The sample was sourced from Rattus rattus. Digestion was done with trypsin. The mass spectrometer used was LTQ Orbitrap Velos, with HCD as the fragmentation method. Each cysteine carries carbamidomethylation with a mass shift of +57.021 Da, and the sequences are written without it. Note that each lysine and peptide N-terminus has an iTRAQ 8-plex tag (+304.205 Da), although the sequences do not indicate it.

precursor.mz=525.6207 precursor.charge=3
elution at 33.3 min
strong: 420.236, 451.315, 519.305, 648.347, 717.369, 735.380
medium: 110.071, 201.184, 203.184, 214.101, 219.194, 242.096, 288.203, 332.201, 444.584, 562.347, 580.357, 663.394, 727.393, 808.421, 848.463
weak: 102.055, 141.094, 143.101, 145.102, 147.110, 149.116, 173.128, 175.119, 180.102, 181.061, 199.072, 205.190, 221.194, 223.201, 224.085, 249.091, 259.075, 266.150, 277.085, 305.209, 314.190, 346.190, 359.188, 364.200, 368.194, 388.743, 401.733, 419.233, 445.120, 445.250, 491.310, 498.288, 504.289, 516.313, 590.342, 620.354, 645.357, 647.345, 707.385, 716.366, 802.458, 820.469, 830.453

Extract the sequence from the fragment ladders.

With a charge of 3+, the precursor at m/z 525.6207 amounts to 1573.840 Da as a neutral molecule.

Stepping through the y ions from the C-terminus, beginning from water plus a proton (19.018):
y1 451.315: +432.297 = K(+304.21)
y2 580.357: +129.042 = E
y3 727.393: +147.036 = M(+15.99)
Delta (MH+ - last y): 847.45 = a gap, not read here

b series, reading in from the N-terminus, initial value a proton (1.007):
b1 420.236: +419.229 = D with the terminal +304.21
b2 519.305: +99.069 = V
b3 648.347: +129.042 = E
b4 735.380: +87.033 = S
b5 848.463: +113.083 = L/I
Last b ion to MH+ minus water: 708.37 = a gap, not read here

The matched peptide is DVESLM(ox)EK, calculated mass 1573.848 Da. The steps do not tell L from I, so the letters chosen there are not shown by the ladders.

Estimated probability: 0.99
Peak assignments: 420.24 b1; 717.37 b4-H2O; 735.38 b4; 648.35 b3; 451.32 y1; 519.31 b2; 580.36 y2; 663.39 y3-CH4SO; 562.35 y2-H2O; 332.20 y3-CH4SO^2+; 727.39 y3; 848.46 b5; 830.45 b5-H2O; 102.06 imm. E; 707.39 a4; 305.21 whole tag; 491.31 a2; 364.20 y3^2+; 504.29 prec-CH4SO^3+; 620.35 a3; 820.47 a5; 277.09 int M(ox)E; 259.08 int M(ox)E-H2O; 249.09 int M(ox)E-CO